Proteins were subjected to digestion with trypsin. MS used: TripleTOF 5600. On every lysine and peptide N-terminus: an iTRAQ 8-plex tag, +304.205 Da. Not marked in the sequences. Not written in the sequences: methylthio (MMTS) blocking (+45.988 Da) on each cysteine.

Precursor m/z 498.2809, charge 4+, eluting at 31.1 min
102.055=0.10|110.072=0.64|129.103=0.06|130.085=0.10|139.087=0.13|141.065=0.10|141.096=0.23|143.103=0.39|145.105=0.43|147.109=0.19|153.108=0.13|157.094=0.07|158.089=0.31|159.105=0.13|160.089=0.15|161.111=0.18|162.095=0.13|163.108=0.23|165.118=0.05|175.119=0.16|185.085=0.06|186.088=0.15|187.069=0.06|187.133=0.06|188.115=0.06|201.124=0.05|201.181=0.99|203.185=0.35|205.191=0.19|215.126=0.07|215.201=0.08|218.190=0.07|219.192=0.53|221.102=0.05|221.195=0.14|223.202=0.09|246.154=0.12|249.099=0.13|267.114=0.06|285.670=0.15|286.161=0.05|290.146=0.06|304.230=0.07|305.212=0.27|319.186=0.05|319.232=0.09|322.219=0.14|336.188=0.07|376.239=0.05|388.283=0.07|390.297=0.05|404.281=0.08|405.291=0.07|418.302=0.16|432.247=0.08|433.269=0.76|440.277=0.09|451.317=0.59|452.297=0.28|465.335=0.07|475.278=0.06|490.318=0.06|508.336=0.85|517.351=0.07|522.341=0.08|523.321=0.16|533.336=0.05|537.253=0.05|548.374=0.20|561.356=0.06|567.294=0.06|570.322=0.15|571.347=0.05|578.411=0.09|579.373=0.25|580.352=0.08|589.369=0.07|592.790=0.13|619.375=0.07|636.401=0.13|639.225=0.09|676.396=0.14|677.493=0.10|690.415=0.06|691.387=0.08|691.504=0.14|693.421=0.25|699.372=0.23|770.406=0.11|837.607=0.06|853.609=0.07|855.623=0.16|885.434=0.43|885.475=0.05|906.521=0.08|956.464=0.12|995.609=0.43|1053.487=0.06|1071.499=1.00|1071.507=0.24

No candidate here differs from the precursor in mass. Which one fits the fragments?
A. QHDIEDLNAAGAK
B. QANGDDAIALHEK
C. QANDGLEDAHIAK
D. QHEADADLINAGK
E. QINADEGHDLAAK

Answer: D

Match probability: 90%
Fragment matches: immonium E 102.055; immonium H 110.072; y2-NH3++ 246.154; b2++ 285.670; tag ion 305.212; b1 433.269; y1 451.317; y2 508.336; b2 570.322; y3 579.373; b8++ 592.790; y4-NH3 676.396; y4 693.421; b3 699.372; b4 770.406; b5 885.434; b6 956.464; b7-H2O 1053.487; b7 1071.499